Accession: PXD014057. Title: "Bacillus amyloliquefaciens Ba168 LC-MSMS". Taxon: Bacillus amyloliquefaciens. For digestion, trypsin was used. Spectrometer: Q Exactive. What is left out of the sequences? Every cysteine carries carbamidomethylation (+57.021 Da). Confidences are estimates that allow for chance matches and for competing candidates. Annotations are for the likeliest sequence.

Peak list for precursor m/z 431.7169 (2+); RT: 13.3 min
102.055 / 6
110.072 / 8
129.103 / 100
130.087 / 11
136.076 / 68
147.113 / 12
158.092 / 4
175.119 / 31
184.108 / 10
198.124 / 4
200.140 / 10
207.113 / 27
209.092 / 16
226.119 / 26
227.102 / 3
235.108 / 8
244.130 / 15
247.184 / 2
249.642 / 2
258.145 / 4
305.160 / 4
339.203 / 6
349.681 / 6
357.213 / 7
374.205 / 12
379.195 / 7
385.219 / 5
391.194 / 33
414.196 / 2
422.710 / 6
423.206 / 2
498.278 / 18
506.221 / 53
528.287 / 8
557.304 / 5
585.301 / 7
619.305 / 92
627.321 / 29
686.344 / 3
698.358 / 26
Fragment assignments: {"175.119": "y_1 +R", "391.194": "y_3 +SE", "506.221": "y_4 +D", "619.305": "y_5 +L", "374.205": "y_6++ +K", "244.130": "b_2 +DK", "357.213": "b_3 +L", "158.092": "y_1-NH3", "226.119": "b_2-H2O", "227.102": "b_2-NH3", "339.203": "b_3-H2O", "422.710": "precursor-H2O++", "423.206": "precursor-NH3++", "102.055": "immonium E"}
Likeliest peptide: DKLDSER 99%
Formula: C34H59N11O15; Monoisotopic mass: 861.4192 Da; Precursor error: +0.0 ppm; Protein: Cytidylate kinase (cmk, A0AAP3YBX7); Observed mass: 861.419 Da; Residues the ladder does not order: S5-E6